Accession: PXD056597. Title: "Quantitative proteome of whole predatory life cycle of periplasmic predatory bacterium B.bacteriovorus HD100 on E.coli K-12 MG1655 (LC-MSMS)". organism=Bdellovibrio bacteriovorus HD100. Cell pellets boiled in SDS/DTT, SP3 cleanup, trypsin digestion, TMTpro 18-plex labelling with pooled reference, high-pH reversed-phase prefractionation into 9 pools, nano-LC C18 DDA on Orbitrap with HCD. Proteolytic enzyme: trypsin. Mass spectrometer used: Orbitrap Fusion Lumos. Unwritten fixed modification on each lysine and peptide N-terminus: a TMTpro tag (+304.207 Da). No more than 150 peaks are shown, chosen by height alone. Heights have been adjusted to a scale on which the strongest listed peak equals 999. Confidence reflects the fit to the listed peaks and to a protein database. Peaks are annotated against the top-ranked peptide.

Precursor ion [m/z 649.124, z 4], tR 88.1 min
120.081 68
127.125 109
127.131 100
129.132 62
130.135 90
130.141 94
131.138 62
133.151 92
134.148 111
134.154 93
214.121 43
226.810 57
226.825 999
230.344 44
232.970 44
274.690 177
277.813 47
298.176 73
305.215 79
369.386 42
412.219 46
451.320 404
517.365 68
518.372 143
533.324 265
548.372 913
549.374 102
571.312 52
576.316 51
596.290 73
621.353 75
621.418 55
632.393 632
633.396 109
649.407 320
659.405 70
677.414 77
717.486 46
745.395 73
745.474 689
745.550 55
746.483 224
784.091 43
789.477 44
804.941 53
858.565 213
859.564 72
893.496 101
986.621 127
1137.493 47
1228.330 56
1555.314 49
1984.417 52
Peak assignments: [(451.320, "y1 +K"), (548.372, "y2 +P"), (274.690, "y2++"), (677.414, "y3 +E"), (533.324, "b2 +ID"), (632.393, "b3 +V"), (745.474, "b4 +I"), (858.565, "b5 +I"), (986.621, "b6 +Q"), (659.405, "y3-H2O"), (717.486, "a4"), (298.176, "internal PSL"), (412.219, "internal PSLN"), (305.215, "whole tag"), (127.125, "tag reporter"), (127.131, "tag reporter"), (129.132, "tag reporter"), (130.135, "tag reporter"), (130.141, "tag reporter"), (131.138, "tag reporter"), (133.151, "tag reporter"), (134.148, "tag reporter"), (134.154, "tag reporter"), (549.374, "y2 isotope"), (633.396, "b3 isotope"), (746.483, "b4 isotope"), (859.564, "b5 isotope")]
Top hit: IDVIIQPSLNSLSTMEPK (confidence 90%)
Modifications: only the fixed ones
Molecular formula: C103[13C]14H199N23[15N]4O35S
Share of listed intensity explained: 65%
Source protein: Putative hemagglutinin/hemolysin-related protein (Bd0209, Q6MR86)
Protein's organism: Bdellovibrio bacteriovorus
Residues whose order the peaks leave open: I1-D2, P7-M15